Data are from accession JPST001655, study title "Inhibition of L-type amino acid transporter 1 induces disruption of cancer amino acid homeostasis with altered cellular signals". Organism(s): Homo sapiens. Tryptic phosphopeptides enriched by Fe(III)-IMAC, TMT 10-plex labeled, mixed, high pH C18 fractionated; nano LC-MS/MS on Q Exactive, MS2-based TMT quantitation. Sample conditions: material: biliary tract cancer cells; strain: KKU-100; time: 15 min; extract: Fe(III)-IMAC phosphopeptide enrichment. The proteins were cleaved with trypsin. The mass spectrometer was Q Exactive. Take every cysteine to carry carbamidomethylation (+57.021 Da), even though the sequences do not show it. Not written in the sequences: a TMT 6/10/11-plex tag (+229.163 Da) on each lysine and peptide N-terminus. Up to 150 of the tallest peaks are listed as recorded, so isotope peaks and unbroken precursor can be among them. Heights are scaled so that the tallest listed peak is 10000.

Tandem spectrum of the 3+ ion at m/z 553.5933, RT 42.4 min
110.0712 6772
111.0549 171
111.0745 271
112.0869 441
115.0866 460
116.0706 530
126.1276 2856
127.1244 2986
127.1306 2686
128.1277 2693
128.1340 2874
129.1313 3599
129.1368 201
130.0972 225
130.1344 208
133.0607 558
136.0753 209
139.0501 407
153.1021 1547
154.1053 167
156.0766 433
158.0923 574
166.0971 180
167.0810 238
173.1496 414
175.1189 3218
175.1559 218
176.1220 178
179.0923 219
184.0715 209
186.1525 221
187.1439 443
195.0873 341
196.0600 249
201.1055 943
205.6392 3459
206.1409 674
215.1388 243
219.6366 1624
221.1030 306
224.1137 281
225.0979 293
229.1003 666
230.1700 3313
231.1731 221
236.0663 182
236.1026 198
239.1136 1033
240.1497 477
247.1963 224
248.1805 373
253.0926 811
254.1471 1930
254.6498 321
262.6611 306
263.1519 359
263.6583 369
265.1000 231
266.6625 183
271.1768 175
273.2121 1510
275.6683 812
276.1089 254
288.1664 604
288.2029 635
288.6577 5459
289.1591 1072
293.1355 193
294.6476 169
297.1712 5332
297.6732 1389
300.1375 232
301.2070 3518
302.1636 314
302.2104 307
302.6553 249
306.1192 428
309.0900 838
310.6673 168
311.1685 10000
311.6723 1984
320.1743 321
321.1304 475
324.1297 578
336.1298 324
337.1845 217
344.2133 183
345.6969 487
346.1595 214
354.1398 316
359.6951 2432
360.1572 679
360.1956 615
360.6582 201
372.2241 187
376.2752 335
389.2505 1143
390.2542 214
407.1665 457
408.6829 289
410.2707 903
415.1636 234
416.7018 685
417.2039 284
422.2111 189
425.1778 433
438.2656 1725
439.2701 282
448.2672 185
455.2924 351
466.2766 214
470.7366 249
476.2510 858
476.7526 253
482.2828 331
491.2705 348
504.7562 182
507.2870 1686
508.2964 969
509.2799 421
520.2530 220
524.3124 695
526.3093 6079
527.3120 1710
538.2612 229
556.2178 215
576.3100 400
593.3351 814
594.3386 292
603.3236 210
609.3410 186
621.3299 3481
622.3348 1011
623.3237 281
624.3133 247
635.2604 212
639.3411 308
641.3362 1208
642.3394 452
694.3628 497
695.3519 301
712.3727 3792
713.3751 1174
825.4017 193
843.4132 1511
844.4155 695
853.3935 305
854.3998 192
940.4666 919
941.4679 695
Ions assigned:
110.0712	immonium H
111.0745	immonium H M+1
112.0869	immonium R-17
126.1276	tag reporter
127.1244	tag reporter
127.1306	tag reporter
128.1277	tag reporter
128.1340	tag reporter
129.1313	tag reporter
129.1368	tag reporter
130.1344	tag reporter
158.0923	y1-17
175.1189	y1
176.1220	y1 M+1
187.1439	int(TL-28)
201.1055	int(PM-28)
215.1388	int(TL)
219.6366	b2(2+)
221.1030	int(HT-18)
225.0979	int(DH-28)
229.1003	int(PM)
230.1700	whole tag
231.1731	whole tag M+1
239.1136	int(HT)
253.0926	int(DH)
254.1471	b3-98(2+)
254.6498	b3-98(2+) M+1
263.6583	y4(2+)
271.1768	y2-17
273.2121	a1
288.2029	y2
300.1375	int(PMA)
301.2070	b1
302.2104	b1 M+1
311.1685	b4-98(2+)
311.6723	b4-98(2+) M+1
324.1297	int(ADH)
336.1298	int(DHT-18)
354.1398	int(DHT)
359.6951	b5-98(2+)
360.1572	b4(2+)
360.1956	b5-98(2+) M+1
360.6582	b4(2+) M+1
372.2241	y3-17
389.2505	y3
390.2542	y3 M+1
408.6829	b5(2+)
410.2707	a2
415.1636	int(PMAD)
422.2111	y7(2+)
425.1778	int(ADHT)
438.2656	b2
439.2701	b2 M+1
470.7366	y8(2+)
507.2870	b3-98
508.2964	y4-18
509.2799	y4-17
526.3093	y4
527.3120	y4 M+1
621.3299	b4-98
622.3348	b4-98 M+1
623.3237	y5-18
624.3133	y5-17
641.3362	y5
642.3394	y5 M+1
694.3628	y6-18
695.3519	y6-17
712.3727	y6
713.3751	y6 M+1
825.4017	y7-18
843.4132	y7
844.4155	y7 M+1
940.4666	y8
941.4679	y8 M+1
Match: AHS[Phospho]NPMADHTLR (high)
PTMs: phosphorylation on S3; Elemental formula: C63[13C]4H109N21[15N]O23PS; Monoisotopic mass: 1657.7599 Da; Precursor error: -1.1 ppm; Species: Homo sapiens; Observed mass: 1657.758 Da